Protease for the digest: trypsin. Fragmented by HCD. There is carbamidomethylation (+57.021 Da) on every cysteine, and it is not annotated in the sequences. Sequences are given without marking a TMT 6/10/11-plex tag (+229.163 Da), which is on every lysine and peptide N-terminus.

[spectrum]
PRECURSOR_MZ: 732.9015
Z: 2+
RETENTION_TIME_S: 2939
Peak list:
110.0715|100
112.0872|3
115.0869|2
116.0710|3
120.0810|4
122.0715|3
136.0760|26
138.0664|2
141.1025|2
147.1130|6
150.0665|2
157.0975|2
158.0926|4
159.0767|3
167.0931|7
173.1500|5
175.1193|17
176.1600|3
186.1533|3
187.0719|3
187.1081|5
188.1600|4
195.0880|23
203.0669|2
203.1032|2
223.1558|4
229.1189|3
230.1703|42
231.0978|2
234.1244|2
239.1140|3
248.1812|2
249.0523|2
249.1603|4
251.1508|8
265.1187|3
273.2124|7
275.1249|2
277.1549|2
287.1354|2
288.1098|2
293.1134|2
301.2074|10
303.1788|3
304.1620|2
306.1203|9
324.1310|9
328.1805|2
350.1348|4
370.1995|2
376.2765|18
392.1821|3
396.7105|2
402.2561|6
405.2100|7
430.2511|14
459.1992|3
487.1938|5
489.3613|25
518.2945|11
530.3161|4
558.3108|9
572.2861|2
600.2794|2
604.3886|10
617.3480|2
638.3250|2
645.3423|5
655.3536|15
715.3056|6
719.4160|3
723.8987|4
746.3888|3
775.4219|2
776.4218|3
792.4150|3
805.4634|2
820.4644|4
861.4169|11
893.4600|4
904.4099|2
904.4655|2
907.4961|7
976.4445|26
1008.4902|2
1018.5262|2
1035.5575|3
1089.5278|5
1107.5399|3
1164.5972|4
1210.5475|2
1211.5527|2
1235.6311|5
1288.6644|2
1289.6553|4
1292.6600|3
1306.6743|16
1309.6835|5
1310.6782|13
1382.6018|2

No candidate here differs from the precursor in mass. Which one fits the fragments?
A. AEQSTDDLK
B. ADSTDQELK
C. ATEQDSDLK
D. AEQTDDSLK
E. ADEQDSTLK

A, which is AEQSTDDLK. A count of matched b and y ions gives 16 for A, 6 for B, 9 for C, 10 for D and 6 for E.

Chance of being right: 99%
Assignments:
mz,ion
230.1703,cleaved tag
976.4445,b7
489.3613,y2
376.2765,y1
430.2511,b2
861.4169,b6
301.2074,b1
604.3886,y3
558.3108,b3
273.2124,a1
907.4961,y6
402.2561,a2
645.3423,b4
1089.5278,b8
530.3161,a3
723.8987,parent-H2O^2+
1164.5972,y8
820.4644,y5
719.4160,y4
1035.5575,y7
746.3888,b5
617.3480,a4
1018.5262,y7-NH3